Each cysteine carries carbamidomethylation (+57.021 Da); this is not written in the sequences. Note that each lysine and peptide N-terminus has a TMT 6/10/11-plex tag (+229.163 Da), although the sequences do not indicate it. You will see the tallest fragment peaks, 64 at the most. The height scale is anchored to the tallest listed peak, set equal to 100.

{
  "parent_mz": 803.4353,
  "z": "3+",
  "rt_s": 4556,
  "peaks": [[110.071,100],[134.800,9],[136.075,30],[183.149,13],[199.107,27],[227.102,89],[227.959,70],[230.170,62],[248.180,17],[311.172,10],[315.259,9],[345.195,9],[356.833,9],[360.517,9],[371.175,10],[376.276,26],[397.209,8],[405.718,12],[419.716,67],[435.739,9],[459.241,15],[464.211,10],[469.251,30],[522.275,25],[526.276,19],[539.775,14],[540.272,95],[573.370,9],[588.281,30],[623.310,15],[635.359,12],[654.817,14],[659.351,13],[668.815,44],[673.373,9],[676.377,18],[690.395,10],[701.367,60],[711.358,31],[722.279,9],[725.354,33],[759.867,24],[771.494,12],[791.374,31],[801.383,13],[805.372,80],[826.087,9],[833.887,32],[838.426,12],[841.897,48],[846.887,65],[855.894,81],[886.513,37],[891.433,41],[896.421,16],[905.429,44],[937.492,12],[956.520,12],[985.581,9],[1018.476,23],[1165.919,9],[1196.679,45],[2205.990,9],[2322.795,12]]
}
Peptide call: NDELHVFQPNVPLPLYQR, secure
Modified residues: only the fixed ones
Monoisotopic mass: 2407.2851 Da
Precursor mass error: -0.4 ppm
Intensity explained: 31%
Backbone bonds with an ion: 9 of 17
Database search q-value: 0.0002
From protein: LD30416p (l(2)05287, Q95RG7)
Protein positions: 826-843
Taxon: Drosophila melanogaster
Observed mass: 2407.284 Da
Peak identities:
immonium H 110.071
immonium Y 136.075
cleaved tag 230.170
int PNV 311.172
b5^2 419.716
b2 459.241
b6^2 469.251
b3 588.281
y5-NH3 659.351
a4 673.373
y5 676.377
b4 701.367
b5 838.426
y7 886.513
b6 937.492
y8 985.581
y10 1196.679

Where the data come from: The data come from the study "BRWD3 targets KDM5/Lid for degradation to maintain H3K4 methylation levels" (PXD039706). The sample derives from Drosophila melanogaster. Recorded for this sample: material: embryos; time: 18-24 h after egg laying; extract: anti-HA immunoprecipitation; mixed conditions: BRWD3-HA IP and Oregon-R control IP, 3 replicates each. Digest: trypsin. The instrument was Orbitrap Fusion, and the fragmentation method was HCD.